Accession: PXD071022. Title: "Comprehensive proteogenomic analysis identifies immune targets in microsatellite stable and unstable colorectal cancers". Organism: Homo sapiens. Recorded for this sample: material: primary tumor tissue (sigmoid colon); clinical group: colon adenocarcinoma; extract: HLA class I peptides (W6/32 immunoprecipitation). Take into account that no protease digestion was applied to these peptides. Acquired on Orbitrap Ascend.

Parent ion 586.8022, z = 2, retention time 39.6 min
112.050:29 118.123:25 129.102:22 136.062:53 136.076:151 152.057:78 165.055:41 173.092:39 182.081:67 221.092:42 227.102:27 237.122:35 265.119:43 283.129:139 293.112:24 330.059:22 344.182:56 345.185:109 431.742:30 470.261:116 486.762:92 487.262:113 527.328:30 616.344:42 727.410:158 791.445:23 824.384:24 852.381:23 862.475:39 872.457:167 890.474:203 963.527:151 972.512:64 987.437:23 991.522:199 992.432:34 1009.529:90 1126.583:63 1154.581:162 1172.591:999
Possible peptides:
1. AELREKYTY, probability 0.99
Modified residues: none
Elemental formula: C53H81N13O17
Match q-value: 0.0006
Protein match: TBC1 domain family member 30 (TBC1D30, Q9Y2I9)
Location: 523-531
Protein's organism: Homo sapiens
Measured neutral mass: 1171.590 Da
Stretches of unproven order: A1-E2, L3-K6
Identified fragments: 182.081 y1, 283.129 y2, 972.512 y7, 486.762 y7²⁺, 727.410 b6, 890.474 b7, 991.522 b8, 265.119 y2-H2O, 872.457 b7-H2O, 487.262 b8-H2O²⁺, 173.092 a2, 862.475 a7, 963.527 a8, 1172.591 precursor, 527.328 int(LREK), 136.076 Y immonium